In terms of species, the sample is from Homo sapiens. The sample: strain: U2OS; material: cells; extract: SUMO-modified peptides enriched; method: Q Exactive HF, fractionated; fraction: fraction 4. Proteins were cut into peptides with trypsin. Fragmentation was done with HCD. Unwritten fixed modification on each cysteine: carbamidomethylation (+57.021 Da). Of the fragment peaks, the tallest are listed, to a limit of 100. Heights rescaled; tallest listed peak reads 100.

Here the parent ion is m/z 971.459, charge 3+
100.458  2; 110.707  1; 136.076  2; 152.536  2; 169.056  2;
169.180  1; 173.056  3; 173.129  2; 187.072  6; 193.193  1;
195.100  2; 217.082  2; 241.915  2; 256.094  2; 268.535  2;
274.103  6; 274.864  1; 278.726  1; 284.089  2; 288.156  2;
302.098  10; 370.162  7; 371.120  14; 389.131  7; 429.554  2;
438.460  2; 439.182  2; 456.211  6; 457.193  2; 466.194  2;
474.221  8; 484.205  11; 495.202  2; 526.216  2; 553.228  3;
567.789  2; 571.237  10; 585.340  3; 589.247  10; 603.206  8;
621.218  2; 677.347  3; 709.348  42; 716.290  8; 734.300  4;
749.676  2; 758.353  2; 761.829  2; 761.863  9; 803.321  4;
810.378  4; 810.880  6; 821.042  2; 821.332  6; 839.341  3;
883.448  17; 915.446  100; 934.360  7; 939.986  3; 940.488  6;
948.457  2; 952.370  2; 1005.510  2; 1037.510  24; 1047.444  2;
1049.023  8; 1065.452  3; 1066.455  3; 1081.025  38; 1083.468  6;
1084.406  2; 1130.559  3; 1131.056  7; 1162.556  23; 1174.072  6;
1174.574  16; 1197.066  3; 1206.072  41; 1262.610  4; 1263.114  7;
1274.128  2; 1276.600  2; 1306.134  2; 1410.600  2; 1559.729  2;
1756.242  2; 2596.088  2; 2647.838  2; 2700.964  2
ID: DGESLSYSMLPLSDGPEGSSSRPQM[Oxidation]IR [90%]
Modified residues: oxidation on M25
Formula: C120H194N34O46S2
Cleavages seen: 11 of 26
Species: Homo sapiens
Neutral mass: 2911.355 Da
Peak assignments: [(136.076, "imm. Y"), (173.056, "b2"), (187.072, "int. GE"), (217.082, "int. ES"), (274.103, "a3"), (284.089, "b3-H2O"), (288.156, "int. SLS"), (302.098, "b3"), (371.120, "b4-H2O"), (389.131, "b4"), (484.205, "b5-H2O"), (567.789, "y10++"), (571.237, "b6-H2O"), (589.247, "b6"), (677.347, "y13-CH4SO++"), (709.348, "y13++"), (734.300, "b7-H2O"), (758.353, "y14-NH3++"), (810.378, "y15++"), (810.880, "y15++ M+1"), (821.332, "b8-H2O"), (839.341, "b8"), (883.448, "y17-CH4SO++"), (915.446, "y17++"), (952.370, "b9-H2O"), (1005.510, "y19-CH4SO++"), (1037.510, "y19++"), (1049.023, "y20-CH4SO++"), (1065.452, "b10-H2O"), (1066.455, "b10-H2O M+1"), (1081.025, "y20++"), (1083.468, "b10"), (1130.559, "y21-CH4SO++"), (1131.056, "y21-CH4SO++ M+1"), (1162.556, "y21++"), (1174.072, "y22-CH4SO++"), (1174.574, "y22-CH4SO++ M+1"), (1197.066, "y22-H2O++"), (1206.072, "y22++"), (1262.610, "y23++"), (1263.114, "y23++ M+1"), (1274.128, "y24-CH4SO++"), (1306.134, "y24++")]